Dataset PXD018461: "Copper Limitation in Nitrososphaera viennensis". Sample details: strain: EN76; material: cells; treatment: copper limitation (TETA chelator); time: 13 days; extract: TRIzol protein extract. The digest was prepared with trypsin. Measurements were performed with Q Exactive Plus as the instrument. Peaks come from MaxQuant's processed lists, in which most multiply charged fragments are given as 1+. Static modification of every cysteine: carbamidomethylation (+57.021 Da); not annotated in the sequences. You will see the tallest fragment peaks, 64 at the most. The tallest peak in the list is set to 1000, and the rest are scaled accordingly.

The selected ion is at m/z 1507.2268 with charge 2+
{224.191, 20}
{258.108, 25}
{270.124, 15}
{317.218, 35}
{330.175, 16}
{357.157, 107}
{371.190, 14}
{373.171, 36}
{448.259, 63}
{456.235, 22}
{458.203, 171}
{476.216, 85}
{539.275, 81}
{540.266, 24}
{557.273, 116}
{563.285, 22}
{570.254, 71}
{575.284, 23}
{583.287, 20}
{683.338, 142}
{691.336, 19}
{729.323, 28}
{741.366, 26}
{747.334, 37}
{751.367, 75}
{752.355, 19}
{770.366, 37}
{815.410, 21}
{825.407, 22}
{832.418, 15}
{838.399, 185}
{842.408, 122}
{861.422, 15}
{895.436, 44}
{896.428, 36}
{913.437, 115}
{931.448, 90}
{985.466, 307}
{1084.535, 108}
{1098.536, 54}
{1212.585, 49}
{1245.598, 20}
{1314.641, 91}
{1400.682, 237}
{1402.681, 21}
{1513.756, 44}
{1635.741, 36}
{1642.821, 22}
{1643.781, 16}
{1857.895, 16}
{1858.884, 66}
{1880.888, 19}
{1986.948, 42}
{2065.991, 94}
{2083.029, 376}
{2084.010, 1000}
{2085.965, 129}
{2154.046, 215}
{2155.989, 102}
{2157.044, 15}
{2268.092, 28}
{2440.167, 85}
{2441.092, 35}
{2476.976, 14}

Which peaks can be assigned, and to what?
258.108 is int(QE), 317.218 is y3, 357.157 is b3-H2O, 371.190 is int(QEI), 373.171 is int(TVGD), 448.259 is y4, 458.203 is b4-H2O, 476.216 is b4, 557.273 is b5-H2O, 563.285 is y5, 570.254 is int(PGASQE), 575.284 is b5, 729.323 is b7-H2O, 747.334 is b7, 751.367 is y7, 838.399 is y8, 842.408 is b8-H2O, 913.437 is b9-H2O, 931.448 is b9, 985.466 is y9, 1084.535 is y10, 1212.585 is y11, 1400.682 is y13, 1513.756 is y14, 1642.821 is y15, 1857.895 is y17, 2065.991 is y20-NH3, 2083.029 is y20, 2154.046 is y21

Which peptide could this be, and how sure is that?
TSWTVGDLAPGASQEISTQVFSSTDMIGK (99%)